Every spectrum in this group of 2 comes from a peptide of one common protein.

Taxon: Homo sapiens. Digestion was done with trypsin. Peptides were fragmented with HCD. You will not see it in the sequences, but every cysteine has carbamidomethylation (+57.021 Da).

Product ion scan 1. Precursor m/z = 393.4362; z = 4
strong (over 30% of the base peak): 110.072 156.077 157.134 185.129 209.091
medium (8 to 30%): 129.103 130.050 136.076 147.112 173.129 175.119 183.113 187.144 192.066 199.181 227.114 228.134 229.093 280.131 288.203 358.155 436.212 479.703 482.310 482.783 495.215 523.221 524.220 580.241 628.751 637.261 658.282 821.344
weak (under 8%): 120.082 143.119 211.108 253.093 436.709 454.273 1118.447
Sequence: ALLNNSHYYHMAH
Confidence: firm, 99%
Fragment ions:
y1	156.077
y2	227.114
y3	358.155
y4	495.215
y5	658.282
y6	821.344
y7²⁺	479.703
y8²⁺	523.221
y9²⁺	580.241
y10²⁺	637.261
b2	185.129
y10-NH3²⁺	628.751
a2	157.134
LN internal	228.134
NN internal	229.093
Imm-H	110.072
Imm-Y	136.076

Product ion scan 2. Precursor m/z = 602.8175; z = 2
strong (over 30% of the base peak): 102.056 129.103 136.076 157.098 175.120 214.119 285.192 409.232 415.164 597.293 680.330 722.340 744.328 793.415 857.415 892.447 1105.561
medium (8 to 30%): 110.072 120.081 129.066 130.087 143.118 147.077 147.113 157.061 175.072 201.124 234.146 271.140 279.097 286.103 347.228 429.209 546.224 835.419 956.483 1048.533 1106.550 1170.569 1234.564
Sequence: VGGVGIDMEISK
Confidence: firm, 99%
Fragment ions:
y1	147.113
y2	234.146
y3	347.228
y6	722.340
y7	835.419
y8	892.447
y10	1048.533
y11	1105.561
b2	157.098
b3	214.119
y1-NH3	130.087
a2	129.103
GGVG internal	271.140
Imm-E	102.056

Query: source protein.
Dihydrolipoyl dehydrogenase, mitochondrial (DLD, P09622).

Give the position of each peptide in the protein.
ALLNNSHYYHMAH (90-102), VGGVGIDMEISK (248-259).

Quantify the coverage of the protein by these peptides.
Together they cover 25 out of 509 residues (5%).